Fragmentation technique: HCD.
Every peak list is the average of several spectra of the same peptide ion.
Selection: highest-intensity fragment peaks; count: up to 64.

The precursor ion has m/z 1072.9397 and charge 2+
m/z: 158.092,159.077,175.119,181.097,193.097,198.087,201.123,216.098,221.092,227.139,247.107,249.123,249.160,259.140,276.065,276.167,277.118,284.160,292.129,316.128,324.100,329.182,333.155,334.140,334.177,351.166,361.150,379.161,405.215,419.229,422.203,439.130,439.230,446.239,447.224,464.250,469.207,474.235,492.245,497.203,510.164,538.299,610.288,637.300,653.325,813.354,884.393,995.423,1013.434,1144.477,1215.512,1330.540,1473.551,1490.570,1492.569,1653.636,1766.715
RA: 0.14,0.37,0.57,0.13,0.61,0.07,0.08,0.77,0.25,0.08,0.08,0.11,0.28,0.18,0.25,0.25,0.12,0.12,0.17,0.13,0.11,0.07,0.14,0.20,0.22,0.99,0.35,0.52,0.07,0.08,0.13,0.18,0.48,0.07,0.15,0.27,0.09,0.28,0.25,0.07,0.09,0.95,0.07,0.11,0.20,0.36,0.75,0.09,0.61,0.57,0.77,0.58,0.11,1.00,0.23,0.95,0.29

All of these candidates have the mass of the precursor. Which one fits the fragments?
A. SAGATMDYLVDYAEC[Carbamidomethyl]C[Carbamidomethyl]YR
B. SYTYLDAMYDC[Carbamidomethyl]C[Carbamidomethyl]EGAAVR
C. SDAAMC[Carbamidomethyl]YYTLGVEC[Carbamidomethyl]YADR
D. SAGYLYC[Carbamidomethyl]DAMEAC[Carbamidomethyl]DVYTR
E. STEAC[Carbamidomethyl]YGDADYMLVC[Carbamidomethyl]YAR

Candidate D. The counts of b and y ions that match are 3 for A, 1 for B, 1 for C, 18 for D and 1 for E.

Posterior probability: 0.99
Peak annotations:
  158.092 y1-17
  159.077 b2
  175.119 y1
  193.097 internal GY-28
  198.087 b3-18
  216.098 b3
  221.092 internal GY
  259.140 y2-17
  276.065 internal C[Carbamidomethyl]D
  276.167 y2
  292.129 internal AGY
  324.100 internal YC[Carbamidomethyl]
  334.177 internal GYL
  351.166 a4
  361.150 b4-18
  379.161 b4
  405.215 internal AGYL
  422.203 y3-17
  439.130 internal YC[Carbamidomethyl]D
  439.230 y3
  464.250 a5
  474.235 b5-18
  492.245 b5
  510.164 internal YC[Carbamidomethyl]DA
  538.299 y4
  637.300 b6-18
  653.325 y5
  813.354 y6
  884.393 y7
  995.423 y8-18
  1013.434 y8
  1144.477 y9
  1215.512 y10
  1330.540 y11
  1473.551 y12-17
  1490.570 y12
  1653.636 y13
  1766.715 y14